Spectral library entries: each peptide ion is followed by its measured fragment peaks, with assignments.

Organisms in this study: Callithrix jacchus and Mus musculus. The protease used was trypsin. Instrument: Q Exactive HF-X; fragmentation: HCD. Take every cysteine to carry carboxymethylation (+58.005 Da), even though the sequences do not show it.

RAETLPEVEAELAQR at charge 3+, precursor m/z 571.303
120.081 100
129.066 17
129.102 62
130.066 17
130.086 23
131.081 40
132.081 12
132.102 11
134.027 10
136.076 94
141.102 24
143.081 10
143.118 14
147.113 40
157.134 13
159.077 14
159.092 19
165.055 20
169.097 19
171.077 18
171.113 17
173.129 20
175.119 65 y1+
182.081 36
183.149 17
185.129 12
185.165 10
187.145 20
193.098 18
197.128 39
198.087 11
199.107 35
199.180 11
201.088 13
201.123 19
201.139 25
211.144 15
212.103 13
213.356 38
215.139 29
217.134 15
225.123 15
226.154 11
227.102 44
227.175 11
228.135 28
230.113 10
240.097 16
242.149 26
243.134 11
245.129 15
247.108 12
257.129 17
268.166 12
272.172 15
288.203 87
298.141 12
303.177 13 y2+
304.201 26
314.150 16
327.203 13
329.182 17
331.175 14
341.218 60
353.180 37
357.183 10 b3+
359.192 12
374.215 26 y3+
414.213 11
422.200 13
442.209 35
458.234 12 b4+
487.298 32 y4+
527.294 11
543.325 22
588.308 18
616.342 26 y5+
621.317 13
687.380 41 y6+
698.425 11
701.390 21
723.410 10
736.346 19
797.412 58 b7+
801.444 32
802.413 10
812.432 13
816.425 33 y7+
855.403 11
883.407 13
884.402 19
886.470 25
896.459 20
897.441 11
915.479 20 y8+
930.499 14
983.554 11
1025.518 10 b9+
1045.536 20
1046.522 10
Estimated confidence: 0.99

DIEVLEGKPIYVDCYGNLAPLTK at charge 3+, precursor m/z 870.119
183.149 23 internal PI-CO
186.124 15 internal GK
187.107 5
187.144 7 internal LT-CO
199.180 7
201.123 73 a2+
204.098 7
211.144 19 internal PI
213.160 5 internal VL
215.138 8 internal LT
216.098 7
227.175 9
229.118 49 b2+
230.116 5
243.133 12 internal IE
248.160 25 y2+
251.150 6
282.181 7 internal LAP
297.089 5
297.155 5 internal EGK-H2O
304.191 8
312.192 7 internal PLT
315.166 6 internal EGK
342.203 6 internal IEV
358.160 60 b3+
361.245 5 y3+
374.208 7 internal PIY
409.178 9
414.232 13
428.250 5 internal LEGK
440.284 5 y4-H2O+
457.228 34 b4+
458.297 100 y4+
471.245 5 internal EVLE
472.238 5
509.257 5
529.337 26 y5+
570.315 12 b5+
572.241 9
642.417 6 y6+
654.809 5
655.318 10
660.814 9
661.325 8
669.316 10
669.818 28
685.331 8
688.372 8
699.355 10 b6+
704.338 5
705.347 6
710.342 6
719.355 14
756.456 6 y7+
757.378 5
768.889 11
773.430 11
785.361 6
799.407 6
801.436 7
804.398 7
813.485 32 y8+
847.402 6
848.414 19
852.422 7
853.393 6
860.926 5
861.418 8
884.455 5
900.516 8
902.462 7
945.504 6
953.502 14
955.490 5 y17++
976.549 13 y9+
977.537 5
1015.524 6
1017.503 20
1076.530 7
1090.548 5
1094.611 10 b10+
1095.585 6
1099.476 6
1115.576 6
1137.560 14 y10+
1183.561 6
1196.525 6
1200.553 8
1201.572 17
1211.612 5
1226.589 10
1252.589 25 y11+
1253.573 13
1257.652 7
1268.574 6
1325.650 10
1351.637 6
1471.729 6
1514.732 8 y13+
1724.846 12 y15+
Estimated confidence: 0.90

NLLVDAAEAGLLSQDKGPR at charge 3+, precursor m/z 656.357
136.062 7
136.076 18
138.091 5
141.102 6
147.112 11
152.057 8
155.117 17
157.097 8
159.092 14
169.097 5
173.128 9
175.118 19 y1+
183.112 21
185.093 4
185.164 15
187.071 8
187.144 7
197.128 7
199.180 6
200.139 100 a2+
201.087 8
201.123 6
207.112 10
211.107 5 b2-NH3+
211.143 5
213.087 4
213.159 7
215.139 10
219.112 11
219.134 11
226.118 8
227.175 9
228.134 45 b2+
233.164 48
235.107 8
240.134 5
242.150 4 internal AGL
243.134 8
244.130 7
246.156 7
247.108 6
258.109 10 internal DAA
261.159 28
267.149 6
271.140 7
272.121 5 internal AAE
272.172 5 y2+
282.181 9
284.124 5
286.139 10 internal VDA
300.156 5
304.173 4
304.217 13
313.221 5 a3+
323.207 6 b3-H2O+
324.192 6 b3-NH3+
325.188 6
328.186 8 internal LVD
329.191 15 y3+
341.217 34 b3+
357.176 7 internal VDAA
387.150 8 internal DAAE
390.200 7
432.235 5
457.288 22 y4+
470.265 4
482.306 9
547.265 4
571.312 6 y11++
572.313 6 y5+
591.272 15
610.400 4
661.320 4
673.386 10
700.371 7 y6+
706.874 5 y14++
707.375 6 y14++ iso1
710.323 8
727.361 4
738.341 25
764.385 11 y15++
787.405 29 y7+
813.918 8 y16++
820.453 14
823.402 6
870.460 8 y17++
892.396 4
900.491 28 y8+
921.503 12
924.419 33
925.438 4
968.493 5
1013.560 7 y9+
1053.457 31
1070.589 35 y10+
1141.623 25 y11+
1166.530 6
1270.652 9 y12+
1321.625 7
1322.625 8
Estimated confidence: 0.99